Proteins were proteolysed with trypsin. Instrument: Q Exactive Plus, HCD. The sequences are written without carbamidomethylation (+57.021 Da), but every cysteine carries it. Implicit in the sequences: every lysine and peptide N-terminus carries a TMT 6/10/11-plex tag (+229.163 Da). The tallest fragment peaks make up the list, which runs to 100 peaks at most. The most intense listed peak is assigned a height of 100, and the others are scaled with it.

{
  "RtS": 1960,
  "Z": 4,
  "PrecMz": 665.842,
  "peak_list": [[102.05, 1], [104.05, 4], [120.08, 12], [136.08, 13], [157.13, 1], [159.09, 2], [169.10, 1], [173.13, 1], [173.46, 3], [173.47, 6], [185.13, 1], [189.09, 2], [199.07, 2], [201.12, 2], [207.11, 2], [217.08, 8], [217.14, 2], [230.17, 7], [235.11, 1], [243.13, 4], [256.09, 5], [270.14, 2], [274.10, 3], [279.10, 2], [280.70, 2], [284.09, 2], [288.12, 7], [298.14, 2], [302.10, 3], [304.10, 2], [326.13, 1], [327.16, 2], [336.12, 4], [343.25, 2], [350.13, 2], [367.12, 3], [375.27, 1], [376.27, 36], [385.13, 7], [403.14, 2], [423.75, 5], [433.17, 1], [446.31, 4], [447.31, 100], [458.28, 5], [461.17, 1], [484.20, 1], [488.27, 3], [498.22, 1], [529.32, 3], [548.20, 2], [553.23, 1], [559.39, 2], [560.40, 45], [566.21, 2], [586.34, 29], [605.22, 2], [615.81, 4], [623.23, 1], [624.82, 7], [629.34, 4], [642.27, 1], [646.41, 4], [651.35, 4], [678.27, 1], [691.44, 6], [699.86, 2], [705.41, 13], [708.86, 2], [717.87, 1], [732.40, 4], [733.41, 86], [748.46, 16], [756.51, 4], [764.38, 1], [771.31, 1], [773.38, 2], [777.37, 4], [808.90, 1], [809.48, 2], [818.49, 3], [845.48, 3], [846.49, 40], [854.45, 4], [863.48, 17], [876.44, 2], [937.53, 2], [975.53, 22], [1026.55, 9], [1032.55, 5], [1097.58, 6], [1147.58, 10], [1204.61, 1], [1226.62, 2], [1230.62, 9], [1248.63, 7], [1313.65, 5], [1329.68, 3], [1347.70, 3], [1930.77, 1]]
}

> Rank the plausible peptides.
LDAGFIEGDTVSEAYDGMIAK
Assignment confidence: 99%

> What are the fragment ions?
376.27 -> y1; 447.31 -> y2; 560.40 -> y3; 280.70 -> y3++; 691.44 -> y4; 748.46 -> y5; 863.48 -> y6; 1026.55 -> y7; 1097.58 -> y8; 1226.62 -> y9; 1313.65 -> y10; 343.25 -> b1; 458.28 -> b2; 529.32 -> b3; 586.34 -> b4; 733.41 -> b5; 846.49 -> b6; 975.53 -> b7; 1032.55 -> b8; 1147.58 -> b9; 1248.63 -> b10; 1347.70 -> b11; 1230.62 -> b10-H2O; 1329.68 -> b11-H2O; 705.41 -> a5; 818.49 -> a6; 157.13 -> internal IA-CO; 173.13 -> internal TV-CO; 185.13 -> internal IA; 189.09 -> internal DT-CO; 199.07 -> internal DT-H2O; 201.12 -> internal TV; 207.11 -> internal AY-CO; 217.08 -> internal DT; 235.11 -> internal AY; 243.13 -> internal IE; 256.09 -> internal GDT-H2O; 274.10 -> internal GDT; 279.10 -> internal YD; 284.09 -> internal EGD-H2O; 288.12 -> internal SEA; 302.10 -> internal EGD; 304.10 -> internal DGM; 336.12 -> internal YDG; 350.13 -> internal AYD; 403.14 -> internal EGDT; 102.05 -> immonium E; 104.05 -> immonium M; 120.08 -> immonium F; 136.08 -> immonium Y; 230.17 -> intact tag

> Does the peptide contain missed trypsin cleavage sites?
The peptide contains none.

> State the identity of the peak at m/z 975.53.
Assignment for m/z 975.53: b7, i.e. the first 7 residues (LDAGFIE), charge 1+.

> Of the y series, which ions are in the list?
y1, y2, y3, y4, y5, y6, y7, y8, y9 and y10.